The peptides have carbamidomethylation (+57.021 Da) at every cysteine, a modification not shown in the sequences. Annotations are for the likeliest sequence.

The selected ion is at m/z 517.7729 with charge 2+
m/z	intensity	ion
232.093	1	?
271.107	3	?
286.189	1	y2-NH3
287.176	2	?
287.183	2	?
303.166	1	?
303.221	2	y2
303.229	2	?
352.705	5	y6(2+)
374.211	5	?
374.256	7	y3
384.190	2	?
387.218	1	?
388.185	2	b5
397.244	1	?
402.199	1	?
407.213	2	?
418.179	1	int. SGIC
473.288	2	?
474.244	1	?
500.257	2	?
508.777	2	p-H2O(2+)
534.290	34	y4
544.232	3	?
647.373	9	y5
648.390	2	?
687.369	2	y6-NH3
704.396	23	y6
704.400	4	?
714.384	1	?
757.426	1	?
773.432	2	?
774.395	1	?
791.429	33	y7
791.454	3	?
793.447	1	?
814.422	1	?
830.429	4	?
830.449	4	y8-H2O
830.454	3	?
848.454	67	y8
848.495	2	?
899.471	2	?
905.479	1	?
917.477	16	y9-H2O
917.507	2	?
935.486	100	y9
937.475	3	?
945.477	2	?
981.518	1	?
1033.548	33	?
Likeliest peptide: VSGSGICAKR
Est. probability: 0.99
PTMs: only the fixed ones
Formula: C41H75N15O14S
Mass error: -2.5 ppm
Share of listed intensity explained: 75%
Backbone bonds with an ion: 8 of 9
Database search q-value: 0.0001
Observed mass: 1033.531 Da
Order taken from the database: K9-R10

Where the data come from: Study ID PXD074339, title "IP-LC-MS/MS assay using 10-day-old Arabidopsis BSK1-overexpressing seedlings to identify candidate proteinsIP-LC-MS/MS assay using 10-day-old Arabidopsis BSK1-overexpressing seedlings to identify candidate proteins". The analysed material came from Arabidopsis thaliana. The study seeks proteins that interact with the kinase BSK1 in Arabidopsis. The sample: material: seedlings; time: 10 days; extract: anti-GFP immunoprecipitation. The digesting enzyme was trypsin. Acquisition details: instrument timsTOF Pro, fragmentation CID.